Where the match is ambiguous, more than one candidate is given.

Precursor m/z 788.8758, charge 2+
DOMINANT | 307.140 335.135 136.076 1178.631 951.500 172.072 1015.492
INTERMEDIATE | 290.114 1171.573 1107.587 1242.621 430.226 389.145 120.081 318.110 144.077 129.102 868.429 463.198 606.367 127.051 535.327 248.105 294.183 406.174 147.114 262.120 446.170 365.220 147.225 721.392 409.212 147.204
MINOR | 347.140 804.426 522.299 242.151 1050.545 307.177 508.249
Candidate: (cam)-NYAGVFM(ox)DAGLAFK 65%
Peak annotations: 147.114 is y1; 294.183 is y2; 365.220 is y3; 535.327 is y5; 606.367 is y6; 721.392 is y7; 868.429 is y8; 1015.492 is y9; 508.249 is y9^2; 1171.573 is y11; 1242.621 is y12; 172.072 is b1; 335.135 is b2; 406.174 is b3; 463.198 is b4; 129.102 is y1-H2O; 804.426 is y8-CH4SO; 951.500 is y9-CH4SO; 1107.587 is y11-CH4SO; 1178.631 is y12-CH4SO; 318.110 is b2-NH3; 389.145 is b3-NH3; 446.170 is b4-NH3; 144.077 is a1; 307.140 is a2; 242.151 is internal-AGL; 120.081 is imm. F; 136.076 is imm. Y

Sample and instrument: Proteins were subjected to digestion with trypsin. These are HCD spectra acquired on Orbitrap Fusion Lumos.